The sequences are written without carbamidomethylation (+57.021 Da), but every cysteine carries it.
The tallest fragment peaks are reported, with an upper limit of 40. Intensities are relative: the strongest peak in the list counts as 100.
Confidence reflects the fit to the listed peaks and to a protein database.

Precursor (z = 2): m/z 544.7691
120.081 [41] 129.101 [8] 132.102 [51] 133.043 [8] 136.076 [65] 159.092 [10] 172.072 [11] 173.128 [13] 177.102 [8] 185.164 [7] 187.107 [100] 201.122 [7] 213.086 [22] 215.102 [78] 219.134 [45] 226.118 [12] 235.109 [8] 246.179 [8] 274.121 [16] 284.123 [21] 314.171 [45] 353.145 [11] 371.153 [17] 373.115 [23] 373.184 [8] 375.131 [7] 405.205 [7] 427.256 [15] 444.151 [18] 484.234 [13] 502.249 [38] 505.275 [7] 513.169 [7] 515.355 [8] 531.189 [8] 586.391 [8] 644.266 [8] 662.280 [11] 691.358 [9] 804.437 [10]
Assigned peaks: 132.102 (y1), 133.043 (imm(C(cam))), 187.107 (a2), 201.122 (y2-18), 213.086 (int PD), 215.102 (b2), 219.134 (y2), 274.121 (int IC), 284.123 (int PDA), 314.171 (b3), 371.153 (int PDAS), 373.115 (int CPD), 427.256 (b4), 444.151 (int CPDA), 502.249 (y5), 644.266 (y6-18), 662.280 (y6)
Matches:
- DVVICPDASL, 99%
PTMs: only the fixed ones
Chemical formula: C46H77N11O17S
Calculated mass: 1087.5220 Da
Intensity explained: 64%
Cleavages seen: 6 of 9
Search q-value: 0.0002
Source protein: Parkinson disease protein 7 (PARK7, Q99497)
Position in protein: 49-58
Species: Homo sapiens
Measured neutral mass: 1087.524 Da

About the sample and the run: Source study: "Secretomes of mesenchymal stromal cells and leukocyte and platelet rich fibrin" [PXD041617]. Material from Homo sapiens was analysed. Recorded for this sample: material: L-PRF conditioned medium; extract: conditioned medium, 3 kDa ultrafiltration. Enzymatic digestion was performed using trypsin. Acquisition details: instrument LTQ Orbitrap Elite, fragmentation HCD.